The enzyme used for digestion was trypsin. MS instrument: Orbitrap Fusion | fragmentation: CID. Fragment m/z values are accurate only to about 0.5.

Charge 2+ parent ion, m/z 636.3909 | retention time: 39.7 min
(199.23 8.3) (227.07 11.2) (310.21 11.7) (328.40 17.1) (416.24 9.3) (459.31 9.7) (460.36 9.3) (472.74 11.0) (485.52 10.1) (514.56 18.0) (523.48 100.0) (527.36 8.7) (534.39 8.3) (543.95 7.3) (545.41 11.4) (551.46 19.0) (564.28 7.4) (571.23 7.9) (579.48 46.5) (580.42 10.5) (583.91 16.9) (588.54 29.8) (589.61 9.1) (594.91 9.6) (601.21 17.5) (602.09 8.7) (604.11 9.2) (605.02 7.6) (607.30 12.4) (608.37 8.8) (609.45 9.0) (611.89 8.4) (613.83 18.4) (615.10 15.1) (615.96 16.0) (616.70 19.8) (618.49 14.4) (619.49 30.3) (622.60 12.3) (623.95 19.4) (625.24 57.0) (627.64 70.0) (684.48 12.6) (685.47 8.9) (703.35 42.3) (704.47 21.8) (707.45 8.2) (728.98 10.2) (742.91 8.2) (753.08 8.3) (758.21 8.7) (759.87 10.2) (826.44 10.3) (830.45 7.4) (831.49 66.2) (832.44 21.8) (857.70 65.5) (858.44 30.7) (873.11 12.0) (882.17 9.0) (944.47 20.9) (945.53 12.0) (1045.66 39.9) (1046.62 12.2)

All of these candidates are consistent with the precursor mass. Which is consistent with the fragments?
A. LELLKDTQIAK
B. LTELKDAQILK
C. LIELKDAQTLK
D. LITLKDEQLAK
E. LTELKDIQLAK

The answer is LITLKDEQLAK, option D.

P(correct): 0.99
Peak annotations: 199.23 a2 | 227.07 b2 | 310.21 b3-H2O | 328.40 b3 | 416.24 y7^2 | 459.31 y4 | 523.48 y9^2 | 551.46 b5-H2O | 588.54 y5 | 589.61 y5 iso1 | 627.64 prec-H2O^2 | 684.48 b6 | 703.35 y6 | 704.47 y6 iso1 | 831.49 y7 | 832.44 y7 iso1 | 944.47 y8 | 945.53 y8 iso1 | 1045.66 y9 | 1046.62 y9 iso1